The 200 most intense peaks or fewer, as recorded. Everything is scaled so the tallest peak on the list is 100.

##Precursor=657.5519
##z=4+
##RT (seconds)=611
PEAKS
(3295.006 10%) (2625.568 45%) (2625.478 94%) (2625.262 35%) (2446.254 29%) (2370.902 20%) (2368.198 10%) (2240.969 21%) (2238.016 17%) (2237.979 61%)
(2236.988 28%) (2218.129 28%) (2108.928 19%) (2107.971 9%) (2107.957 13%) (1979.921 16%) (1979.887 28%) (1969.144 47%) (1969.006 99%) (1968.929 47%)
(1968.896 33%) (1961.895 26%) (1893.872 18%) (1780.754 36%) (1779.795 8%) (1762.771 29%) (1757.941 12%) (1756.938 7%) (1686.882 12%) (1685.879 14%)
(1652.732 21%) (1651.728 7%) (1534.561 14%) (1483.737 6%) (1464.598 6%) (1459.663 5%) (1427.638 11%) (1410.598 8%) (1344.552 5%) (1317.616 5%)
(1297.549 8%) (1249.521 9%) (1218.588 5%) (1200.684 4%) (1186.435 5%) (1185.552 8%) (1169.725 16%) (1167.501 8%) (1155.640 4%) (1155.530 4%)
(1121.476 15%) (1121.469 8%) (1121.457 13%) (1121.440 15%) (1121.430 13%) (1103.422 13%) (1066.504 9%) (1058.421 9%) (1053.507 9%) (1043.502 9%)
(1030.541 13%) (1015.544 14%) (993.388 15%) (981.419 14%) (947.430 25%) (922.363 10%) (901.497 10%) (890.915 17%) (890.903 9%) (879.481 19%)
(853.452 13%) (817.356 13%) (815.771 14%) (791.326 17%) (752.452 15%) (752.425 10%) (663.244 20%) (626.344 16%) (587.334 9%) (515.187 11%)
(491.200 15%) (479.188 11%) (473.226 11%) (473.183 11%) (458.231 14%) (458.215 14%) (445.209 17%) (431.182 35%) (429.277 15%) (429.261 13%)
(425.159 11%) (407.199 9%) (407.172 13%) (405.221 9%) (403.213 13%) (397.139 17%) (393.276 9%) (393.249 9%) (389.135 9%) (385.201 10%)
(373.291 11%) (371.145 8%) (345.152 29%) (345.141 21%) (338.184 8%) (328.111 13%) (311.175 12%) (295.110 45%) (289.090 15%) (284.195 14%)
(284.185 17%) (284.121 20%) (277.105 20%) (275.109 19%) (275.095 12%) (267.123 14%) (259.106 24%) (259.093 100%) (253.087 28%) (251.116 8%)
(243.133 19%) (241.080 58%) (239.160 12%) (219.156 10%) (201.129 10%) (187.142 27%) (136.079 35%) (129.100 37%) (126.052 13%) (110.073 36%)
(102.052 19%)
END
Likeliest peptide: ESHHGDQMAQKSQSTQISQELEE
Match confidence: confident
Modifications: none | Formula: C105H167N33O44S | Error: +8.3 ppm | Matched intensity: 24% | Source protein: Low affinity immunoglobulin epsilon Fc receptor (FCER2, P06734) | Location: 72-94 | Organism: Homo sapiens | Neutral mass: 2626.178 Da
Peak assignments:
| m/z | ion |
|---|---|
| 102.052 | a(1)+ |
| 110.073 | immonium H |
| 259.093 | y(2)-H2O+ |
| 277.105 | y(2)+ |
| 345.141 | int. SQE |
| 445.209 | int. QSTQ |
| 458.231 | int. ISQE |
| 473.183 | b(4)-H2O+ |
| 491.200 | b(4)+ |
| 663.244 | b(6)+ |
| 791.326 | b(7)+ |
| 890.903 | b(16)++ |
| 922.363 | b(8)+ |
| 947.430 | b(17)++ |
| 993.388 | b(9)+ |
| 1103.422 | b(10)-H2O+ |
| 1121.440 | b(10)+ |
| 1167.501 | b(21)-NH3++ |
| 1249.521 | b(11)+ |
| 1464.598 | b(13)+ |
| 1652.732 | b(15)+ |
| 1762.771 | b(16)-H2O+ |
| 1780.754 | b(16)+ |
| 1893.872 | b(17)+ |
| 2108.928 | b(19)+ |
| 2237.979 | b(20)+ |

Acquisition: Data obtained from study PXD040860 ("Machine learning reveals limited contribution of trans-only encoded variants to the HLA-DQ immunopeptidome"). In terms of species, the sample is from Homo sapiens. Sample details: run type: fraction series; strain: IHW09060; material: HLA-homozygous B lymphoblastoid cells; medium: RPMI with 15% fetal bovine serum and sodium pyruvate; extract: HLA-DQ-bound peptides (SPVL3 antibody affinity eluate); fraction: RP-HPLC fraction 18. Undigested sample; no protease applied. The spectra were recorded on TripleTOF 5600.